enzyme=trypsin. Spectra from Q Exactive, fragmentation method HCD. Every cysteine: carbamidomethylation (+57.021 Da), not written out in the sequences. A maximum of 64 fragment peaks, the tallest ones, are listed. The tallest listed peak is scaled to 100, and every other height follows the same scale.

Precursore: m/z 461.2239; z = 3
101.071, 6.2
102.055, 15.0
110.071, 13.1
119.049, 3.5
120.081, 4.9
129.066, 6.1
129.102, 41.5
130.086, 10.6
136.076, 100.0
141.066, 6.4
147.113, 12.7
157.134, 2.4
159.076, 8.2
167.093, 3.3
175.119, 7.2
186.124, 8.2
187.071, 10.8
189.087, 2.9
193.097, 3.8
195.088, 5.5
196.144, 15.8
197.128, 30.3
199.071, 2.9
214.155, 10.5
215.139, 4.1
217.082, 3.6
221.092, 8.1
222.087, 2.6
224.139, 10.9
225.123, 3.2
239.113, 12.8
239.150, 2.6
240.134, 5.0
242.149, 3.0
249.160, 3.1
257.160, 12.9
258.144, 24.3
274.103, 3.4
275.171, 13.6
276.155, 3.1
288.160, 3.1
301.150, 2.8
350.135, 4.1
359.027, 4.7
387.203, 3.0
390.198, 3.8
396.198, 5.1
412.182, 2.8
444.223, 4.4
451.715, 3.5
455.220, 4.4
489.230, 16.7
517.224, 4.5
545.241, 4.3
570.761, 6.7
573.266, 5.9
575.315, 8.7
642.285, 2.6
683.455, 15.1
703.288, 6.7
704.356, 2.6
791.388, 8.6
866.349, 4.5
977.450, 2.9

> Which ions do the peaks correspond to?
147.113 y1 | 275.171 y2 | 390.198 y3 | 575.315 y5 | 288.160 y5^2 | 704.356 y6 | 791.388 y7 | 396.198 y7^2 | 977.450 y9 | 489.230 y9^2 | 570.761 y10^2 | 242.149 b2 | 129.102 y1-H2O | 130.086 y1-NH3 | 257.160 y2-H2O | 258.144 y2-NH3 | 451.715 y8-H2O^2 | 224.139 b2-H2O | 225.123 b2-NH3 | 387.203 b3-H2O | 444.223 b4-H2O | 573.266 b5-H2O | 545.241 b10-H2O^2 | 101.071 a1 | 214.155 a2 | 455.220 p-H2O^3 | 159.076 internal GE-CO | 186.124 internal GK | 187.071 internal GE | 189.087 internal ES-CO | 193.097 internal YG-CO | 199.071 internal ES-H2O | 217.082 internal ES | 221.092 internal YG | 274.103 internal GES | 301.150 internal GKD | 350.135 internal YGE | 102.055 imm E | 136.076 imm Y

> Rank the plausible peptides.
1. QLYGESEGKDQK - 0.99

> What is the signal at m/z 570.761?
The signal at m/z 570.761 is annotated y10^2: the last 10 residues (YGESEGKDQK), charge 2+.

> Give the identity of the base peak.
The peak at m/z 136.076 is the ion imm Y, which here means the immonium ion of tyrosine.

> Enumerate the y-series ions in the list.
y1, y2, y3, y5, y6, y7, y9 and y10.